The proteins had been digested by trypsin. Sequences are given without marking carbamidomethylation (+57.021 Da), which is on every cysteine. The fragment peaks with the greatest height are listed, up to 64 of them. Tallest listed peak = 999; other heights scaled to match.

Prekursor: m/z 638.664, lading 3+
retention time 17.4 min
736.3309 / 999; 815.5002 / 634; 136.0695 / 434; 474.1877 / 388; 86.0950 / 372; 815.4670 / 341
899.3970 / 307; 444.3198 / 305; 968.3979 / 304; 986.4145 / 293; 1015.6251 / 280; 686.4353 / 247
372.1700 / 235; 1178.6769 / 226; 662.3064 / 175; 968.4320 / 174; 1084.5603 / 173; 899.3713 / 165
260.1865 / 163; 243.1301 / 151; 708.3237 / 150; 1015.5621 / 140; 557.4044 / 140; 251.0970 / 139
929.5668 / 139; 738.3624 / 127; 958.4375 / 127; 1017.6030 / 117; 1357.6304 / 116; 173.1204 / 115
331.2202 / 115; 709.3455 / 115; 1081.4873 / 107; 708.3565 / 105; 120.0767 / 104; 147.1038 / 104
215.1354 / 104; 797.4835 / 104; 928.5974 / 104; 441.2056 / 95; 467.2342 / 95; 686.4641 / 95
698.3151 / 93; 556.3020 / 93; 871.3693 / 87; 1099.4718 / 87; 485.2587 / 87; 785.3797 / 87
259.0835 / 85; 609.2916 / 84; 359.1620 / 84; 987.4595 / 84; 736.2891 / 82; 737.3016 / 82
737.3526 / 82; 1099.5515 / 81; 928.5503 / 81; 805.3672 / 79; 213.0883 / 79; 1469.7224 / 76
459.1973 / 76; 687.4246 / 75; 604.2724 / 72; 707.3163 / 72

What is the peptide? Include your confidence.
* DRSDYVYSIEELIALK [99%]

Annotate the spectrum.
y2 (260.1865) | y4 (444.3198) | y5 (557.4044) | y6 (686.4353) | y7 (815.5002) | y8 (928.5503) | y9 (1015.6251) | y10 (1178.6769) | b3 (359.1620) | b4 (474.1877) | b6 (736.3309) | b7 (899.3970) | b8 (986.4145) | b9 (1099.4718) | b11 (1357.6304) | y7-18 (797.4835) | b7-18^2 (441.2056) | b8-18 (968.3979) | b9-18 (1081.4873) | a6 (708.3237) | a8 (958.4375) | int(IE-28) (215.1354) | int(IE) (243.1301) | int(IEEL) (485.2587) | imm L/I (86.0950)

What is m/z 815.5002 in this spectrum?
The m/z 815.5002 peak is y7, meaning the last 7 residues (EELIALK), charge 1+.

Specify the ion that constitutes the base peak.
For m/z 736.3309, the assignment is b6: the first 6 residues (DRSDYV), charge 1+.

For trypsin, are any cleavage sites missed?
1 altogether: after R2.

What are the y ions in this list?
y2, y4, y5, y6, y7, y8, y9 and y10.